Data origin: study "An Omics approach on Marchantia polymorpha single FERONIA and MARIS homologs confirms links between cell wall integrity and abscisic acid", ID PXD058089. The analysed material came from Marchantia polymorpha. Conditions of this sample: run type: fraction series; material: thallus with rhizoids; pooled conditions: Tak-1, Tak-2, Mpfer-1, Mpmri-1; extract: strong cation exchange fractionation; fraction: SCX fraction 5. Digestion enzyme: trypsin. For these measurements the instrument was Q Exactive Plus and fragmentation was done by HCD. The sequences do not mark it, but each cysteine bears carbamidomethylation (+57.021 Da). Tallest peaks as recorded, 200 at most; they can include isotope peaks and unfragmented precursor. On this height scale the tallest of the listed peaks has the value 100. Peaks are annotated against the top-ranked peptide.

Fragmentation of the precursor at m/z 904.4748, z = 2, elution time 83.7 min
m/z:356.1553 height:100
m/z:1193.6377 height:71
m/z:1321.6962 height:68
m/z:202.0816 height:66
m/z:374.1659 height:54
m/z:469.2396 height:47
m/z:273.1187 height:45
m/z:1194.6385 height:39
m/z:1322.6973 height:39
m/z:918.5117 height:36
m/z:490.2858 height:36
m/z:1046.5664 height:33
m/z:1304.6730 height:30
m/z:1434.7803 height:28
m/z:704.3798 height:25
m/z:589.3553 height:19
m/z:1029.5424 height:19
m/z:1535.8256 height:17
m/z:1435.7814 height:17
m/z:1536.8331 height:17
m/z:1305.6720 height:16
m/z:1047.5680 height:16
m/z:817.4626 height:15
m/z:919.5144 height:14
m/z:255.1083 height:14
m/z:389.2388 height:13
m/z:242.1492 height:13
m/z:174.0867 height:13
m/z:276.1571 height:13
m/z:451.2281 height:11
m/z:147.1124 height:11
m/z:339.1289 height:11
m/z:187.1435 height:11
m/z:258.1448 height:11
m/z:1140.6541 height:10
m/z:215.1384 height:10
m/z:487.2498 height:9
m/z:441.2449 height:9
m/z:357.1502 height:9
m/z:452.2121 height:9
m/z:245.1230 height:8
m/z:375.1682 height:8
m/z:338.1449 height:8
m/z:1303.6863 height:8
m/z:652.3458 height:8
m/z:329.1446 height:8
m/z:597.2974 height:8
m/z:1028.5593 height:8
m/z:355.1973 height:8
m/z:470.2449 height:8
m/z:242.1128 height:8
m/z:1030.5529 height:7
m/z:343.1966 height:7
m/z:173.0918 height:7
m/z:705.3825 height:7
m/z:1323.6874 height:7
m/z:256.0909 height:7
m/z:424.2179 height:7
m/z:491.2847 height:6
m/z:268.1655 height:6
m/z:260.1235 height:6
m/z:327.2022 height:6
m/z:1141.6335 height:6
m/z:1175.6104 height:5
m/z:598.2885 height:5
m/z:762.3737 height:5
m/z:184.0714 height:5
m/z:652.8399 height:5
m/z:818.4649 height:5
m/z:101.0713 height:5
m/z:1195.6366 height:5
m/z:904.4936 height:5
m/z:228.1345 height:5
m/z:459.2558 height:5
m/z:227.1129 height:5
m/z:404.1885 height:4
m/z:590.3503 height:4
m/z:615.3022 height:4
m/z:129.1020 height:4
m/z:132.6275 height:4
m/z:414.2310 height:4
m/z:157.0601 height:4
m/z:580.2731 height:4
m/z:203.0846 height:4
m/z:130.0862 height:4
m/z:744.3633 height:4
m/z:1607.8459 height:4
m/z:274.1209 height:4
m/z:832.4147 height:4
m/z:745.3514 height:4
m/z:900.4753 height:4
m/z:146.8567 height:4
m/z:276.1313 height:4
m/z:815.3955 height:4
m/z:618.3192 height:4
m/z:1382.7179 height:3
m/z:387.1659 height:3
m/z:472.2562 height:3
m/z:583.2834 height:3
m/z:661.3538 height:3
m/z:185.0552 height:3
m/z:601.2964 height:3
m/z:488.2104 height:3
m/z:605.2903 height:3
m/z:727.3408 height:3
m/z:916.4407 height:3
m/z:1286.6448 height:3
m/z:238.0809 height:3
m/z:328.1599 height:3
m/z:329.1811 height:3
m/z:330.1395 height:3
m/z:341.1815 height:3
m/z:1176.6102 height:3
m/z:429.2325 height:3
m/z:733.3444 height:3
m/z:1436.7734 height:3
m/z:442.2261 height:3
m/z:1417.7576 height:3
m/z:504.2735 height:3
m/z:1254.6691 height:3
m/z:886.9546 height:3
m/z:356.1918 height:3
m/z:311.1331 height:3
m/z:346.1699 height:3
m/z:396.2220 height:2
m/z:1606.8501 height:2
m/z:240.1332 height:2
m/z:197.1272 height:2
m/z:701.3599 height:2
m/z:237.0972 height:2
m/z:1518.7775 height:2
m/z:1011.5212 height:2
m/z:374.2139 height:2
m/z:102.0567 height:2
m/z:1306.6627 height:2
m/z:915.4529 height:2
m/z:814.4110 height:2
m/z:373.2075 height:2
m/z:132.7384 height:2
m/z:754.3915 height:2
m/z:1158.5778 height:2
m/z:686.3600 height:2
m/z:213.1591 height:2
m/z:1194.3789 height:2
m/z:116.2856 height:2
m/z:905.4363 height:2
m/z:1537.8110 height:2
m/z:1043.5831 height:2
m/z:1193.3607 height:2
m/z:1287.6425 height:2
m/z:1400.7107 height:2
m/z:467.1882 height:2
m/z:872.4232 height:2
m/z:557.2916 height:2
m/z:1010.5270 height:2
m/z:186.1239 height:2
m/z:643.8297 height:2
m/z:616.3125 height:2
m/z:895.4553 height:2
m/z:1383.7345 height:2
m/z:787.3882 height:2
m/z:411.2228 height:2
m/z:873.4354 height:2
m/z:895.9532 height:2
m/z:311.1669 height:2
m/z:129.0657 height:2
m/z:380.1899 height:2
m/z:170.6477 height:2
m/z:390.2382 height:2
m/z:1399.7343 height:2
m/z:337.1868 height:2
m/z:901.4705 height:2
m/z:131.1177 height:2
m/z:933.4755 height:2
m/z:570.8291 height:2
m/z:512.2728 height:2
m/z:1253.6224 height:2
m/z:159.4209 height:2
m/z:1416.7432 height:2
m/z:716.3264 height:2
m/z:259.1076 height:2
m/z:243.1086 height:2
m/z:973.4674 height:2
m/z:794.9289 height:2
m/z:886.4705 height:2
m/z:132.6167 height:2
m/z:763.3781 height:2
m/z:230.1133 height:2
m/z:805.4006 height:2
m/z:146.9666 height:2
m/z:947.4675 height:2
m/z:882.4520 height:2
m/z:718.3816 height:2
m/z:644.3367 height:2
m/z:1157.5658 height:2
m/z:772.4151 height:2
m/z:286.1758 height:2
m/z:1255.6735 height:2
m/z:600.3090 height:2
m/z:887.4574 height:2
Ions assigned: 147.11 = y1 +K, 276.16 = y2 +E, 389.24 = y3 +L, 490.29 = y4 +T, 589.36 = y5 +V, 704.38 = y6 +D, 817.46 = y7 +L, 918.51 = y8 +T, 1046.57 = y9 +Q, 1193.64 = y10 +F, 1321.70 = y11 +Q, 661.35 = y11^2, 1434.78 = y12 +I, 1535.83 = y13 +T, 1606.85 = y14 +A, 202.08 = b2 +NS, 273.12 = b3 +A, 374.17 = b4 +T, 487.25 = b5 +I, 615.30 = b6 +Q, 762.37 = b7 +F, 129.10 = y1-18, 130.09 = y1-17, 258.14 = y2-18, 1028.56 = y9-18, 1029.54 = y9-17, 1303.69 = y11-18, 1304.67 = y11-17, 652.35 = y11-18^2, 1417.76 = y12-17, 794.93 = y14-18^2, 184.07 = b2-18, 185.06 = b2-17, 255.11 = b3-18, 256.09 = b3-17, 356.16 = b4-18, 469.24 = b5-18, 597.30 = b6-18, 744.36 = b7-18, 745.35 = b7-17, 872.42 = b8-18, 973.47 = b9-18, 174.09 = a2, 245.12 = a3, 346.17 = a4, 459.26 = a5, 173.09 = int. AT, 187.14 = int. TI-28, 197.13 = int. TI-18, 215.14 = int. TI, 230.11 = int. QT, 242.11 = int. SAT-18, 242.15 = int. IQ, 260.12 = int. SAT, 268.17 = int. ATI-18, 276.13 = int. QF, 286.18 = int. ATI, 343.20 = int. TIQ, 373.21 = int. SATI, 404.19 = int. QFQ, 414.23 = int. ATIQ, 429.23 = int. TLDV, 101.07 = immonium Q, 203.08 = b2 M+1, 274.12 = b3 M+1, 375.17 = b4 M+1, 390.24 = y3 M+1, 470.24 = b5-18 M+1, 491.28 = y4 M+1, 705.38 = y6 M+1, 763.38 = b7 M+1, 818.46 = y7 M+1, 919.51 = y8 M+1, 1030.55 = y9-17 M+1, 1047.57 = y9 M+1, 1194.64 = y10 M+1, 1195.64 = y10 M+2, 1305.67 = y11-17 M+1, 1322.70 = y11 M+1, 1435.78 = y12 M+1, 1436.77 = y12 M+2, 1536.83 = y13 M+1, 1607.85 = y14 M+1
Top hit: NSATIQFQTLDVTLEK (prob. 0.99)
Molecular formula: C79H130N20O28; Theoretical neutral mass: 1806.9363 Da; Matched intensity: 77%; Bonds covered: 14 of 15; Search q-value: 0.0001; Protein: Uncharacterized protein (MARPO_0112s0050, A0A2R6WC40); Protein positions: 846-861; Protein's organism: Marchantia polymorpha; Neutral mass: 1806.935 Da